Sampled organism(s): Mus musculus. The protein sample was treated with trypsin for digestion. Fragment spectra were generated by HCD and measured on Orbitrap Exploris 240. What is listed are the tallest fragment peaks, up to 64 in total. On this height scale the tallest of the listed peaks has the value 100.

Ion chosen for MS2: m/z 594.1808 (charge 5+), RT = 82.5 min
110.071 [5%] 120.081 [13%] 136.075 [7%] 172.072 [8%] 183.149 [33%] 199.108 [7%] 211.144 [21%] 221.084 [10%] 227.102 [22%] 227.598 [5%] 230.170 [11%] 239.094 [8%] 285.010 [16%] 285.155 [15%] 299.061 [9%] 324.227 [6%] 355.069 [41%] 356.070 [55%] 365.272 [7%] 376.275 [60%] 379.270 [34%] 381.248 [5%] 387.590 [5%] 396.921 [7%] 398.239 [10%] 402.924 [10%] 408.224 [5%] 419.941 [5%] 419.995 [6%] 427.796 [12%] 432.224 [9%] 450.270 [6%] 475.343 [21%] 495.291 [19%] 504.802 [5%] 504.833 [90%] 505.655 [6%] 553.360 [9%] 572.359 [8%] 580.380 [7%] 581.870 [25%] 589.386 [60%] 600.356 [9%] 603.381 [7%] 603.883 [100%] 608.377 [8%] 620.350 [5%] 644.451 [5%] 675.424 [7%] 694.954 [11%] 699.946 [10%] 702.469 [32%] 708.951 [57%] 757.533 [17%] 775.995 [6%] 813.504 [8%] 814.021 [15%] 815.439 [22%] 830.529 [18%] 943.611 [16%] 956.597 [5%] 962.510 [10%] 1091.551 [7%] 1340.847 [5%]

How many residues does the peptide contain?
Residue count: 22.

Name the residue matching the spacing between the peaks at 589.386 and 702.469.
The interval measures 113.083 and matches leucine or isoleucine (L/I), residue mass 113.084.

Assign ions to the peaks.
y1 +K[TMT6plex] (376.275), y2 +V (475.343), y3 +N (589.386), y4 +I (702.469), y5 +Q (830.529), y6 +L (943.611), y10 (1340.847), y12^2 +PI (775.995), b2 +[TMT6plex]-GK[TMT6plex] (644.451), b3 +L (757.533), b3^2 (379.270), b4^2 +P (427.796), b6^2 +PG (504.833), b7^2 +P (553.360), b8^2 +T (603.883), b10^2 +PL (708.951), b12^2 +PI (814.021), y3-17 (572.359), y5-17 (813.504), b10-18^2 (699.946), int. GN (172.072), int. LP-28 (183.149), int. PT (199.108), int. LP (211.144), int. IGN (285.155), int. LPI (324.227), int. PIIG (381.248), int. IIGN (398.239), int. PIIGN (495.291), int. PIIGNI (608.377), whole tag (230.170)

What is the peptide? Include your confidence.
[TMT6plex]-GK[TMT6plex]LPPGPTPLPIIGNILQINVK[TMT6plex] (very high)

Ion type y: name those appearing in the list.
y1, y2, y3, y4, y5, y6, y10 and y12.